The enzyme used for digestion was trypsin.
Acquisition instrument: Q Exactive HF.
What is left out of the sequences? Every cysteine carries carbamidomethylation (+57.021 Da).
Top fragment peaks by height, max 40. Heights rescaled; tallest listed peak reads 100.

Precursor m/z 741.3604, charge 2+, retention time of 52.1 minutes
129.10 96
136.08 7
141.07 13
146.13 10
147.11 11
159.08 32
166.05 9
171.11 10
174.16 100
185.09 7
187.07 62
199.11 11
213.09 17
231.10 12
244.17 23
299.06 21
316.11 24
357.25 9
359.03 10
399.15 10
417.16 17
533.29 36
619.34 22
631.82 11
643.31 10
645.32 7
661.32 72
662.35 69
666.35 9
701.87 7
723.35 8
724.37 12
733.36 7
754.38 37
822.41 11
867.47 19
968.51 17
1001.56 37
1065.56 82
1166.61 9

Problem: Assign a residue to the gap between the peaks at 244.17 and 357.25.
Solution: The two peaks differ by 113.08; this matches leucine or isoleucine (L/I), residue mass 113.08.

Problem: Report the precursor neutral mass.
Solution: First m/z − 1.00728, then × 2: 1480.706 Da.

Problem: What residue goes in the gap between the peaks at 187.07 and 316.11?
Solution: Gap 129.04: glutamate (E), residue mass 129.04.

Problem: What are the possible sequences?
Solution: GEETPTLSYM[Oxidation]LPK
How sure: near certain, 99%
Alternative assignments: nothing close

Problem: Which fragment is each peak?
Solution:
- 129.10: y1-H2O
- 136.08: Imm-Y
- 147.11: y1
- 159.08: a2
- 187.07: b2
- 244.17: y2
- 316.11: b3
- 357.25: y3
- 399.15: b4-H2O
- 417.16: b4
- 533.29: y9 2+
- 754.38: y6
- 867.47: y7
- 968.51: y8
- 1001.56: y9-CH4SO
- 1065.56: y9
- 1166.61: y10

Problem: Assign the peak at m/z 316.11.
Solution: m/z: 316.11 | Ion: b3 | Description: the first 3 residues (GEE), charge 1+

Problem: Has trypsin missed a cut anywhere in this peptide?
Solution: Missed cleavages: none.

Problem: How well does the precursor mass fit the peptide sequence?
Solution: The m/z calculates to 741.3632, so the error is -3.8 ppm.